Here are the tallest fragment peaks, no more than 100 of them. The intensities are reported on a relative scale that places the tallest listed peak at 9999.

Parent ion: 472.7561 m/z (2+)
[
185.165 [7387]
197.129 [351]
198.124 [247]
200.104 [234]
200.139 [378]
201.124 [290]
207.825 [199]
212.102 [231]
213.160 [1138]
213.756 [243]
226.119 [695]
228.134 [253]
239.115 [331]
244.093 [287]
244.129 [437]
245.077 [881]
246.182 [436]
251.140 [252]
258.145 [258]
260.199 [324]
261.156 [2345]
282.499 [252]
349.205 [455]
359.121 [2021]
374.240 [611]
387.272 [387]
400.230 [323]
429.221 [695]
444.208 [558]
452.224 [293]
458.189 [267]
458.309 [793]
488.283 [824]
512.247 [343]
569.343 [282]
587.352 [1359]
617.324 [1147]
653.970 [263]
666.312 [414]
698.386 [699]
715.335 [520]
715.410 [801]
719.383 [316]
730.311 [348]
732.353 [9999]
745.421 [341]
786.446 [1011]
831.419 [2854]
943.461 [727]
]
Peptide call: LVDENINK 99%
Modifications: none
Chemical formula: C40H69N11O15
Calculated mass: 943.4975 Da
Bonds covered: 6 of 7
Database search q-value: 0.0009
Protein match: tRNA (guanosine(18)-2'-O)-methyltransferase (TRM3, Q07527)
Position in protein: 765-772
Neutral mass: 943.498 Da
Order taken from the database: N7-K8
Peak annotations: {"732.353": "y(6)", "185.165": "a(2)", "831.419": "y(7)", "261.156": "y(2)", "359.121": "internal DEN", "617.324": "y(5)", "213.160": "b(2)", "245.077": "internal DE", "488.283": "y(4)", "374.240": "y(3)", "244.129": "y(2)-NH3", "200.139": "internal NI-CO", "244.093": "internal EN", "458.189": "internal VDEN", "228.134": "internal NI"}

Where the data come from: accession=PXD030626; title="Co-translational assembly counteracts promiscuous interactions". Taxon: Saccharomyces cerevisiae. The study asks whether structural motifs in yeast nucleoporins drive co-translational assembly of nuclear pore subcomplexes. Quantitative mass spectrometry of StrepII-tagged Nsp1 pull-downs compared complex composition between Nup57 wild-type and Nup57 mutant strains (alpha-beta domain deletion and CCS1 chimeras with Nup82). Strep-Tactin affinity pull-down eluates reduced (TCEP), alkylated (IAA), S-trap tryptic digestion, OASIS desalting; nano-LC C18 (50 cm) 90 min gradient, data-dependent HCD on Orbitrap Fusion Lumos. Experimental condition: material: affinity pull-down eluate. Cleaved with trypsin. The data come from Orbitrap Fusion Lumos. Fragment m/z values are singly charged equivalents where a charge could be assigned, and as recorded otherwise.